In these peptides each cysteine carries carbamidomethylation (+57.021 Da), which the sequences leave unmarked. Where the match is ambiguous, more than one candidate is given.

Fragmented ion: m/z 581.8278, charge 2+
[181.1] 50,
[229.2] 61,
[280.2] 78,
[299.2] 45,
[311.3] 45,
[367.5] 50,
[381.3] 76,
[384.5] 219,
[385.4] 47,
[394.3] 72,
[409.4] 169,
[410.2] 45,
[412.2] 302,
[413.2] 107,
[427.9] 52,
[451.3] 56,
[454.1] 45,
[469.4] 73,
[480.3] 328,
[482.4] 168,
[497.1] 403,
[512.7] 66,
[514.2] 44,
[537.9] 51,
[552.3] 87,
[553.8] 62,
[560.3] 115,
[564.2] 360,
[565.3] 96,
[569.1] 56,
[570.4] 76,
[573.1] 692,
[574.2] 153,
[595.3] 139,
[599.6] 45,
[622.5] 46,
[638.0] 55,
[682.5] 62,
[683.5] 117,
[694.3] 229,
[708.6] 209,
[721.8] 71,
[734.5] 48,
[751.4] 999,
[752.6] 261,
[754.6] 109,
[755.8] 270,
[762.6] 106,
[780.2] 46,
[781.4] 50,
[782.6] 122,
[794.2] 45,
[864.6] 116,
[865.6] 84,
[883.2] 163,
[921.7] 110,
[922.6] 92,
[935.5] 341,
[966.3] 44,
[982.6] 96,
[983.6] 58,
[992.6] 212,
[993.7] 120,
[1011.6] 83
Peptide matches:
#1 GIAGLGDVAEVR(+6): confident
Modifications: a heavy SILAC label on R12; Monoisotopic mass: 1161.6449 Da; Cleavages seen: 9 of 11; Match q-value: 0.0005; Taxon: Mus musculus; Neutral mass: 1161.641 Da; Order taken from the database: G1-I2, D7-V8
Fragment ions: y1 = 181.1 | y2 = 280.2 | b4 = 299.2 | b5-18 = 394.3 | y3 = 409.4 | y3 iso1 = 410.2 | b5 = 412.2 | b5 iso1 = 413.2 | b6-18 = 451.3 | b6 = 469.4 | y4 = 480.3 | y10^2 = 497.1 | prec-18^2 = 573.1 | b8 = 683.5 | y6 = 694.3 | y7-17 = 734.5 | y7 = 751.4 | y7 iso1 = 752.6 | b9 = 754.6 | y8 = 864.6 | b10 = 883.2 | y9 = 921.7 | b11 = 982.6 | b11 iso1 = 983.6 | y10 = 992.6 | y10 iso1 = 993.7

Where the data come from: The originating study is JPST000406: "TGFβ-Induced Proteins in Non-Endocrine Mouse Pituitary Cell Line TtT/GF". Sample from Mus musculus. Digested with trypsin. MS/MS acquired on LTQ Orbitrap. Fragment masses are of low resolution, good to about 0.5 m/z.